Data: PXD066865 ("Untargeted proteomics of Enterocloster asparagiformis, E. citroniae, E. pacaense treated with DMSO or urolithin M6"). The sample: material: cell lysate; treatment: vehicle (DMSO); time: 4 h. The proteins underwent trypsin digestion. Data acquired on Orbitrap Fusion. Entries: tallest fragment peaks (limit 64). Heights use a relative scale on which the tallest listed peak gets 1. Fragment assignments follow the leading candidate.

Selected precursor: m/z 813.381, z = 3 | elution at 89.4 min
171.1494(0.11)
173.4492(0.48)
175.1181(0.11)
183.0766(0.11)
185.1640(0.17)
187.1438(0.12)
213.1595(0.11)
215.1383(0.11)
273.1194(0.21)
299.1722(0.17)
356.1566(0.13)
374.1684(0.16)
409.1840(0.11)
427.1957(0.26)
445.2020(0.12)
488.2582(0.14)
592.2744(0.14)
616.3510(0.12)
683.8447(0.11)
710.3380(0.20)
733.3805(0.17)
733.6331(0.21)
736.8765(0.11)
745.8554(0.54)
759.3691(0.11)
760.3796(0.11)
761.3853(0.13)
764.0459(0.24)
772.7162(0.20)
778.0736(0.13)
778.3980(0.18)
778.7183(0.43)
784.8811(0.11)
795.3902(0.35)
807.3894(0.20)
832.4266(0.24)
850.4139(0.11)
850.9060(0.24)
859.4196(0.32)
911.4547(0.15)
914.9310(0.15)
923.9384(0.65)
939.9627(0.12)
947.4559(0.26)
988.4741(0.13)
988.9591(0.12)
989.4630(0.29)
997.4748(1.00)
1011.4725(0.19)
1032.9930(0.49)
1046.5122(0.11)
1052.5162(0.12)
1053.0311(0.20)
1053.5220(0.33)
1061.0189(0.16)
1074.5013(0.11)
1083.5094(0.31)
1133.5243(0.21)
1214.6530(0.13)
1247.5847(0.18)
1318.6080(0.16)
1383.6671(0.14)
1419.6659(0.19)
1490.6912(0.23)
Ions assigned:
- y17 2+, 997.4748
- y16 2+, 923.9384
- y13 2+, 745.8554
- y18 2+, 1032.9930
- y14 2+, 795.3902
- y15 2+, 859.4196
- y19 2+, 1083.5094
- b5-H2O, 427.1957
- y8, 947.4559
- y7, 832.4266
- y15-NH3 2+, 850.9060
- y13, 1490.6912
- b3, 273.1194
- y9, 1133.5243
- precursor-H2O 3+, 807.3894
- y12 2+, 710.3380
- b19 2+, 1011.4725
- y12, 1419.6659
- y10, 1247.5847
- int QVA, 299.1722
- b4, 374.1684
- y11, 1318.6080
- y16-H2O 2+, 914.9310
- b6, 592.2744
- y4, 488.2582
- y17-H2O 2+, 988.4741
- b4-H2O, 356.1566
- y5, 616.3510
- y17-NH3 2+, 988.9591
- b5, 445.2020
- y1, 175.1181
- y15-H2O 2+, 850.4139
- y19-H2O 2+, 1074.5013
Rank 1: SGQTAFEQVATANWDSEKAQNR (firm)
Mods: none
Cleavages seen: 17 of 21
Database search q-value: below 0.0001